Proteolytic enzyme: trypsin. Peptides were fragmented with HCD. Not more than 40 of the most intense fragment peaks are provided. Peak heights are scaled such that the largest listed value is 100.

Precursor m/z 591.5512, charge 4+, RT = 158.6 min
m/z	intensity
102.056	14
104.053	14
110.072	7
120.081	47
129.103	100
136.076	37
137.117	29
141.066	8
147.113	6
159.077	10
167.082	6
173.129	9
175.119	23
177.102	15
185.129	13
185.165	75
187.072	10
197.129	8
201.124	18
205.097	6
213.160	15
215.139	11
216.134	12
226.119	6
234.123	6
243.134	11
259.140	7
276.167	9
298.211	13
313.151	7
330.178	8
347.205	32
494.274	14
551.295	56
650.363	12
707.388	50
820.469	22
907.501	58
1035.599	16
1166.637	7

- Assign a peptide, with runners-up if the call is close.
  LVDSKNFDDYMKSLGVGFATR (99%)

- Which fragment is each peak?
  175.12 = y1; 276.17 = y2; 347.21 = y3; 494.27 = y4; 551.30 = y5; 650.36 = y6; 707.39 = y7; 820.47 = y8; 907.50 = y9; 1035.60 = y10; 1166.64 = y11; 213.16 = b2; 259.14 = y2-NH3; 330.18 = y3-NH3; 185.17 = a2; 173.13 = internal-SL-CO; 177.10 = internal-GF-CO; 201.12 = internal-SL; 205.10 = internal-GF; 216.13 = internal-SK; 104.05 = imm M; 120.08 = imm F; 136.08 = imm Y

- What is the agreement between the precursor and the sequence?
  The calculated m/z equals 591.5480; accordingly, the error equals +5.5 ppm.

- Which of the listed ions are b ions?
  b2.

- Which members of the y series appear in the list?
  y1, y2, y3, y4, y5, y6, y7, y8, y9, y10 and y11.

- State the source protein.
  Fatty acid-binding protein, heart (FABP3, P05413), residues 11 to 31.